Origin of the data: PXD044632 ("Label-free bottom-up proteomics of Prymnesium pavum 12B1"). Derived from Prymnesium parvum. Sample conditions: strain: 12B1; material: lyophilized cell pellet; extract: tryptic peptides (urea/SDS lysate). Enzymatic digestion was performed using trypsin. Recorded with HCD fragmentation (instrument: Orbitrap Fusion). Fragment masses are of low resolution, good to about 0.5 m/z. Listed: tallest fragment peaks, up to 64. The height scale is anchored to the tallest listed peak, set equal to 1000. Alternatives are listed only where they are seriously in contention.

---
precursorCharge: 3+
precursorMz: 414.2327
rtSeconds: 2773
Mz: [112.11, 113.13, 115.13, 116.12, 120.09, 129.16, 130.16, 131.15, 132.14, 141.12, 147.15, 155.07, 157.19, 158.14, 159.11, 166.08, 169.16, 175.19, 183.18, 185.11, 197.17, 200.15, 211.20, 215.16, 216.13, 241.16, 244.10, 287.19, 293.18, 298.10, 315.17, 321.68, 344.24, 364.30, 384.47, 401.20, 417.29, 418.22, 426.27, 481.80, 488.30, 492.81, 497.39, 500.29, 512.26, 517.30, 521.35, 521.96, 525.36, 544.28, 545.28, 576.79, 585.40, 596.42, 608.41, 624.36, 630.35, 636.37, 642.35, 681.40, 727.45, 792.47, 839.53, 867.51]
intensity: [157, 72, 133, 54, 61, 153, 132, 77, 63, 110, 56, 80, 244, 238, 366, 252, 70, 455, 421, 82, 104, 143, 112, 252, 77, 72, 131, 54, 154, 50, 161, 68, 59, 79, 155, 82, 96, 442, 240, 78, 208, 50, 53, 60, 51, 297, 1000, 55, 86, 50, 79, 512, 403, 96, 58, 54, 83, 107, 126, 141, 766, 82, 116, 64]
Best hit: AQGTRPLVGWR
Confidence in the match: near certain
Error: -5.9 ppm; Intensity explained: 47%; Source protein: AMP-dependent synthetase/ligase domain-containing protein (AB1Y20_017771, A0AB34JMP8); Location: 147-157; Protein's organism: Prymnesium parvum; Observed mass: 1239.676 Da; Stretches of unproven order: T4-R5, G9-W10
Ion assignments: y1-H2O 157.19, immonium W 159.11, y1 175.19, b2-NH3 183.18, b2 200.15, y2-NH3 344.24, y6²⁺ 364.30, y3-NH3 401.20, y3 418.22, y8²⁺ 492.81, y4-NH3 500.29, y4 517.30, y9²⁺ 521.35, y10²⁺ 585.40, y5 630.35, y6 727.45